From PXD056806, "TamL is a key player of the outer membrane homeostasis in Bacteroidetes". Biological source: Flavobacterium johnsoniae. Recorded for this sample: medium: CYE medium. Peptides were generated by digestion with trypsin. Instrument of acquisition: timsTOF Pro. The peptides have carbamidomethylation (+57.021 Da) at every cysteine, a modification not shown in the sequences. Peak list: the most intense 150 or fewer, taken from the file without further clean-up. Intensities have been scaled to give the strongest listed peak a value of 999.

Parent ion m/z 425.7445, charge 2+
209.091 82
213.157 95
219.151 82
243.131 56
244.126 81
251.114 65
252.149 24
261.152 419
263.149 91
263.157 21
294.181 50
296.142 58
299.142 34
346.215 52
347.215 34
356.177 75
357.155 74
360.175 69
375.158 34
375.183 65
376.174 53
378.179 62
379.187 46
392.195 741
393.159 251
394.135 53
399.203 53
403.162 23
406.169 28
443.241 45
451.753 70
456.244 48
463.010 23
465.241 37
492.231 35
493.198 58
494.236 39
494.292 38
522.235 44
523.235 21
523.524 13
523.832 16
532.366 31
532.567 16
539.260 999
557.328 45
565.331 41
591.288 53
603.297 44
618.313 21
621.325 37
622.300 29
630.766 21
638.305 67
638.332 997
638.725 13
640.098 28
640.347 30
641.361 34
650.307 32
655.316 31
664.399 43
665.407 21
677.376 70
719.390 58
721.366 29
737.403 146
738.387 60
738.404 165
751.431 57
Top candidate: IVVFMNK (very high, 99%)
PTMs: none; Monoisotopic mass: 849.4782 Da; Precursor error: -4.5 ppm; Bonds covered: 5 of 6; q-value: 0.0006; Source protein: Elongation factor Tu (tuf, A5FIJ9); Location: 131-137; Taxon: Flavobacterium johnsoniae
Explained peaks: b2 at 213.157; y2-NH3 at 244.126; y2 at 261.152; int VFM at 378.179; y3 at 392.195; int FMN at 393.159; y4-NH3 at 522.235; y4-NH3 isotope at 523.235; y4 at 539.260; y5 at 638.332; y6 at 737.403
Probably co-isolated: TSVAFSLK/2 at m/z 426.74, with y4 at 494.292; y5 at 565.331; y6 at 664.399; y7 at 751.431